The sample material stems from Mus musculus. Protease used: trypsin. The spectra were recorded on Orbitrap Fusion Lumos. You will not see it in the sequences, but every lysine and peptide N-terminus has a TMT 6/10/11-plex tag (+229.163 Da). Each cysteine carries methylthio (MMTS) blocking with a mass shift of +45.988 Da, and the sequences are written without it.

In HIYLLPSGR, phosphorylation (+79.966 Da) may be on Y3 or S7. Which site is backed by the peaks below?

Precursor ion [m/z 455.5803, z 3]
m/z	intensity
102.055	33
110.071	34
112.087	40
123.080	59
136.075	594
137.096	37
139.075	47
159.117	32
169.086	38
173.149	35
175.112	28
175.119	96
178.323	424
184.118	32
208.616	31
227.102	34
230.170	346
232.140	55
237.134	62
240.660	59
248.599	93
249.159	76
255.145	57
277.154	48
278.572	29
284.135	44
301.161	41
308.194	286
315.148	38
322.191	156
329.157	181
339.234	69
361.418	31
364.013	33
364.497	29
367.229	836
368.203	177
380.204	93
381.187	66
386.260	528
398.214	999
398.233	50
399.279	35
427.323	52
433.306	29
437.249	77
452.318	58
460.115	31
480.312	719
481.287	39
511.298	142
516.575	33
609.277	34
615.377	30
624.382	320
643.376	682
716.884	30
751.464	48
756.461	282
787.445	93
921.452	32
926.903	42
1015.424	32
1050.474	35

Evidence: b3++ at 322.191, b3+ at 643.376 and b4+ at 756.461. Fits S7. Does not fit Y3. Modification site S7, peptide HIYLLPS(ph)GR.

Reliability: 99%
Fragment annotation: 110.071 imm. H, 112.087 imm. R-NH3, 136.075 imm. Y, 175.119 y1+, 184.118 b1++, 230.170 cleaved tag, 232.140 y2+, 240.660 b2++, 248.599 y4++, 249.159 int. IY-CO, 277.154 int. IY, 301.161 y3-H3PO4+, 322.191 b3++, 339.234 a1+, 367.229 b1+, 398.214 y4-H3PO4+, 452.318 a2+, 480.312 b2+, 511.298 y5-H3PO4+, 609.277 y5+, 615.377 a3+, 624.382 y6-H3PO4+, 643.376 b3+, 756.461 b4+, 787.445 y7-H3PO4+